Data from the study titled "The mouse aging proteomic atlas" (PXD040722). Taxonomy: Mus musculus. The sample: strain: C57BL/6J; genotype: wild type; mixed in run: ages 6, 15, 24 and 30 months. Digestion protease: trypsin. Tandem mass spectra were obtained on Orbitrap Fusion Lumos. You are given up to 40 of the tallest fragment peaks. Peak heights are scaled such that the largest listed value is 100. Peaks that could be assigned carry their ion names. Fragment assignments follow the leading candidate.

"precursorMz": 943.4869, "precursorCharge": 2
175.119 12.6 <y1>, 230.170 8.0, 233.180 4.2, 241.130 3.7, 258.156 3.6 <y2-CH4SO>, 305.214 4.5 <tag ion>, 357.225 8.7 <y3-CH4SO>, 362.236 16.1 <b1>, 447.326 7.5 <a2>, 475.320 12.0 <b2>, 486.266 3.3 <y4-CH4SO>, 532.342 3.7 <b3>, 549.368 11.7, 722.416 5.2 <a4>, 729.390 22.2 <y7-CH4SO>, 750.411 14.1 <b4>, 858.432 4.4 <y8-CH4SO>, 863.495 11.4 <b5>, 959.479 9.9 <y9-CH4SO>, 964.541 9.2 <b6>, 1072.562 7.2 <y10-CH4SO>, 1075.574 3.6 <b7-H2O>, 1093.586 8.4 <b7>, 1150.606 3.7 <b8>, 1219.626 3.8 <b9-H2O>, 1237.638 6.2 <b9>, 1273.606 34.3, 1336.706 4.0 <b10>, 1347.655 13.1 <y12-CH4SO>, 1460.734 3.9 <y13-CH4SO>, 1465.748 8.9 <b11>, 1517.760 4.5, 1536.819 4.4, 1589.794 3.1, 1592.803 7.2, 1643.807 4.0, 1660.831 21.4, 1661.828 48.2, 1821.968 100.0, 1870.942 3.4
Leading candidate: [+304.2071]-GIGW[+31.9898]LTEGSVEVM[+15.9949]R (good)
Modifications: a TMTpro tag on the N-terminus, dioxidation on W4 and oxidation on M13; Chemical formula: C75[13C]7H133N19[15N]2O27S; Share of listed intensity explained: 45%; Cleavages seen: 12 of 13; Species: Mus musculus; Order not shown by the fragments: V12-M13